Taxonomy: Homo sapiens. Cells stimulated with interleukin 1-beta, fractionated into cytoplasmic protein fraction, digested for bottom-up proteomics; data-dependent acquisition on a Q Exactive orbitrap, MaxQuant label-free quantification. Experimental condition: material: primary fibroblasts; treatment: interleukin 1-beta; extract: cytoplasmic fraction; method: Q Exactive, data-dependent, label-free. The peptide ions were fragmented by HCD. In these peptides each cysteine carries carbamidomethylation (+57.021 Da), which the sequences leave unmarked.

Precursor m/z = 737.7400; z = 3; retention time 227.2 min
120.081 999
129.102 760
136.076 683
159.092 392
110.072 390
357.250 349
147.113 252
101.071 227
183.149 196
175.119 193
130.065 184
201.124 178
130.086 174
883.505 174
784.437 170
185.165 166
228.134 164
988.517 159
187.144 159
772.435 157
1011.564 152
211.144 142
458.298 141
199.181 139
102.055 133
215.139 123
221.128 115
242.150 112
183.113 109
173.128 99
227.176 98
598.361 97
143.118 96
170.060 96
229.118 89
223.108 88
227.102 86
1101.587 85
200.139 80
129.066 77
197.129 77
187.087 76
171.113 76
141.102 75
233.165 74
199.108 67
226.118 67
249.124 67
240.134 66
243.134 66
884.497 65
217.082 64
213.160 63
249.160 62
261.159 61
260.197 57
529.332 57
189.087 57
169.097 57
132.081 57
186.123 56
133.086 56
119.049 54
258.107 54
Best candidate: KLDLQWVQVLSEGWATPLK
Confidence: 90%
Could also be: nothing close
Modifications: none | Elemental formula: C104H163N25O28 | Calculated mass: 2210.2099 Da | Matched intensity: 36% | Cleavages seen: 12 of 18 | Protein: Bifunctional 3'-phosphoadenosine 5'-phosphosulfate synthase 2 (PAPSS2, O95340) | Order taken from the database: K1-Q5, S11-E12, G13-W14
What each peak is:
y1-18: 129.102
immonium W: 159.092
y3: 357.250
y1: 147.113
immonium Q: 101.071
y1-17: 130.086
b7: 883.505
b6: 784.437
y9: 988.517
y7: 772.435
b8: 1011.564
y4: 458.298
immonium E: 102.055
b5: 598.361
y10: 1101.587
y2: 260.197
y5: 529.332